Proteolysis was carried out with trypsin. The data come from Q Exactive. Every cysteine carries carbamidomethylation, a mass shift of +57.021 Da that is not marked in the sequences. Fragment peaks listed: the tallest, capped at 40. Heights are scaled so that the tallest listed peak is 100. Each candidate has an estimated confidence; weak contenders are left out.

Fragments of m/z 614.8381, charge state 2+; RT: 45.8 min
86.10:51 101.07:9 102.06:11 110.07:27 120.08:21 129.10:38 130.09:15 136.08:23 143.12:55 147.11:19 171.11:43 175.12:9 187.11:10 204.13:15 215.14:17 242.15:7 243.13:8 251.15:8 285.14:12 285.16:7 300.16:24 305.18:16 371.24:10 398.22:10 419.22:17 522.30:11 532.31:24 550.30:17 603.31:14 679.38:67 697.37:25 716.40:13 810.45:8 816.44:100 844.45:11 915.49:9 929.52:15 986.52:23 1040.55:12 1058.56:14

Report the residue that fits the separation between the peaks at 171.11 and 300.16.
The match is glutamate (E): gap 129.05, residue mass 129.04.

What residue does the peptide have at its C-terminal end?
Lysine, symbol K.

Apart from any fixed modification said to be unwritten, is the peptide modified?
Nope.

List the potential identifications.
- GIELHFINTGK (very strong, 99%)

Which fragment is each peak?
y1 = 147.11, y2 = 204.13, y3 = 305.18, y4 = 419.22, y5 = 532.31, y6 = 679.38, y7 = 816.44, y8 = 929.52, y9 = 1058.56, b2 = 171.11, b3 = 300.16, b5 = 550.30, b6 = 697.37, b7 = 810.45, y1-H2O = 129.10, y1-NH3 = 130.09, y2-NH3 = 187.11, y9-H2O = 1040.55, a2 = 143.12, a5 = 522.30, int IE-CO = 215.14, int IE = 243.13, int LH = 251.15, int HF = 285.14, int LHF = 398.22, L/I immonium = 86.10, E immonium = 102.06, H immonium = 110.07, F immonium = 120.08

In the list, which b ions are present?
b2, b3, b5, b6 and b7.